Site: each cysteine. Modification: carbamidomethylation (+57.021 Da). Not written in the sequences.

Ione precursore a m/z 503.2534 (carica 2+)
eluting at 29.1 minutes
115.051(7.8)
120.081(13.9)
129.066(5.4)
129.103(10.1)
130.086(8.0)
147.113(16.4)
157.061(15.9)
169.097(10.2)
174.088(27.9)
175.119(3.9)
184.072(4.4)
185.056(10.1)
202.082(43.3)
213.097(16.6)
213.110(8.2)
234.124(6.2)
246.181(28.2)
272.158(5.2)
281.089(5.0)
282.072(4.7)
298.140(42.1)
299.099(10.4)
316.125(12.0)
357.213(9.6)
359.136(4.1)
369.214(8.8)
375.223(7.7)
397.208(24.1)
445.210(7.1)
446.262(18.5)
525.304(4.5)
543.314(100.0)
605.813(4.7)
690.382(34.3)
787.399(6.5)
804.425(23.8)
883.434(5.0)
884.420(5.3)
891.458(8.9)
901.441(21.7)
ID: NSNFPAEVK
Confidence: 99%
Mods: none; Formula: C44H68N12O15; Monoisotopic mass: 1004.4927 Da; Intensity explained: 80%; Bond coverage: 8 of 8; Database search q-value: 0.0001; From protein: Dedicator of cytokinesis protein 10 (DOCK10, Q96BY6); Protein's organism: Homo sapiens; Stretches of unproven order: none
Assignments:
120.081 imm F
129.103 y1-H2O
130.086 y1-NH3
147.113 y1
169.097 int. PA
174.088 a2
184.072 b2-H2O
185.056 b2-NH3
202.082 b2
246.181 y2
272.158 y5++
298.140 int. PAE
299.099 b3-NH3
316.125 b3
357.213 y3-H2O
375.223 y3
397.208 int. PAEV
445.210 int. FPAE
446.262 y4
525.304 y5-H2O
543.314 y5
690.382 y6
787.399 y7-NH3
804.425 y7
891.458 y8

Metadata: Monoclonal antibodies were used to immunoprecipitate their target proteins from cell culture extracts, maize or zebrafish tissue lysates. The specific bands, identified by comparison with a negative antibody control on SDS-PAGE and Western blot, were excised and analysed by LC-MS/MS to identify the antigen. Antibody cross-linked to CNBr-activated Sepharose 4B, pull-down from membrane or nuclear extracts; target band excised from Coomassie-stained SDS-PAGE, in-gel digested; LC-MS/MS on Q Exactive or LTQ Orbitrap Velos. Experimental condition: material: SDS-PAGE gel band of immunoprecipitate; treatment: immunoprecipitation with monoclonal antibody; extract: antibody pull-down, in-gel digest. The proteins had been digested by trypsin. Fragmentation mode: HCD.